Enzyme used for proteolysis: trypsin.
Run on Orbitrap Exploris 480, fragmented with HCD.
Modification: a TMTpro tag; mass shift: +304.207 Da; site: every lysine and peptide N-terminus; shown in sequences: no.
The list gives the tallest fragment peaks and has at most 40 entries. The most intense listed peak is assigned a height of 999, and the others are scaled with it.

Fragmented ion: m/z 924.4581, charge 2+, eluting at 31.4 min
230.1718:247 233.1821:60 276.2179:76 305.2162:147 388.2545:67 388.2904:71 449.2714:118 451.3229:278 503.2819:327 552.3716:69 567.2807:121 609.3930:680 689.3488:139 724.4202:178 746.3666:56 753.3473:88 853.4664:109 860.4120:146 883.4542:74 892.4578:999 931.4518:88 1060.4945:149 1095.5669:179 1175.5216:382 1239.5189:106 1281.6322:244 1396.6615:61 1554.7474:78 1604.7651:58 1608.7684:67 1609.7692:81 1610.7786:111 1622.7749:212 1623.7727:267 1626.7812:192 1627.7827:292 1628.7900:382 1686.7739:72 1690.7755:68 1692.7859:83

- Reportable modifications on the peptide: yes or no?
  Modified: yes (oxidation on M1).

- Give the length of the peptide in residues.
  Residue count: 12.

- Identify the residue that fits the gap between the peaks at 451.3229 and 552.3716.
  The separation is 101.0487, consistent with threonine (T) at residue mass 101.0477.

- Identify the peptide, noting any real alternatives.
  M[Oxidation]DGEGNAEDGTK (almost certain)

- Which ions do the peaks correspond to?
  892.46 prec-CH4SO(2+), 609.39 y3, 1175.52 b9-CH4SO, 503.28 b2-CH4SO, 451.32 y1, 1281.63 y10, 1095.57 y8, 724.42 y4, 1060.49 b8-CH4SO, 305.22 cleaved tag, 860.41 b6-CH4SO, 689.35 b4-CH4SO, 567.28 b2, 853.47 y5, 1239.52 b9, 753.35 b4, 931.45 b7-CH4SO, 552.37 y2, 1396.66 y11, 746.37 b5-CH4SO